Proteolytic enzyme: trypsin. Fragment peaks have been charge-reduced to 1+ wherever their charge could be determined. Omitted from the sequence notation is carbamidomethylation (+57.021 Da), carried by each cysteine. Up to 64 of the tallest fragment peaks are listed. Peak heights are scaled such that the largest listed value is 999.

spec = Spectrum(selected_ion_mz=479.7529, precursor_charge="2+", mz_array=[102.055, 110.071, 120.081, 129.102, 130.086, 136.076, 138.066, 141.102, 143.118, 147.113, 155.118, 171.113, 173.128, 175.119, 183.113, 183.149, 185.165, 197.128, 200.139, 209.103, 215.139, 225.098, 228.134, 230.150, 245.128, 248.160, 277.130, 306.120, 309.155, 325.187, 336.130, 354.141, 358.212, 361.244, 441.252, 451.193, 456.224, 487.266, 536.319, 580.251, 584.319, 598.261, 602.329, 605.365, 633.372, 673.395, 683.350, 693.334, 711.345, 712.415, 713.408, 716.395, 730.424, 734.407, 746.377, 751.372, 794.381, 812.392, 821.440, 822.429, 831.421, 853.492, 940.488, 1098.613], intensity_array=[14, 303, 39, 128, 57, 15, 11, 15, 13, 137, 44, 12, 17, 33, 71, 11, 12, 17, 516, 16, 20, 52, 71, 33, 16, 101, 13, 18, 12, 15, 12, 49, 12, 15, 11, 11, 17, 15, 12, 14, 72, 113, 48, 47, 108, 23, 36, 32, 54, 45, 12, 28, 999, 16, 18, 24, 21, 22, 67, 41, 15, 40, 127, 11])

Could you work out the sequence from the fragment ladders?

The precursor at m/z 479.7529, charge 2+, has a neutral mass of 957.491 Da.

From the C-terminus, the y series, with water plus one proton (19.018) as its origin:
y1 147.113: +128.095 = K
y2 248.160: +101.047 = T
y3 361.244: +113.084 = L/I
y5 605.365: +244.121 = perhaps F + P, or L/I + M (order unknown)
y6 734.407: +129.042 = E
y7 821.440: +87.033 = S
Interval from the last y ion to the full peptide (MH+): 137.06 = H

The b series is read from the N-terminus and starts from a proton (1.007):
b2 225.098: +224.091 = perhaps H + S (order unknown)
b3 354.141: +129.043 = E
b4 451.193: +97.052 = P
b5 598.261: +147.068 = F
b6 711.345: +113.084 = L/I
b7 812.392: +101.047 = T
Last b ion to MH+ minus water: 128.10 = K

Peptide match HSEPFITK; calc. mass 957.492 Da. The mass differences alone cannot distinguish L from I.

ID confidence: 0.99
Fragment ions: {"Imm-E": 102.055, "Imm-H": 110.071, "Imm-F": 120.081, "y1-H2O": 129.102, "y1-NH3": 130.086, "y1": 147.113, "b2": 225.098, "y2-H2O": 230.150, "y2": 248.160, "b3-H2O": 336.130, "b3": 354.141, "internal-PFI": 358.212, "y3": 361.244, "b4": 451.193, "b5-H2O": 580.251, "b5": 598.261, "y5": 605.365, "a6": 683.350, "b6-H2O": 693.334, "b6": 711.345, "y6-H2O": 716.395, "y6": 734.407, "b7-H2O": 794.381, "b7": 812.392, "y7": 821.440}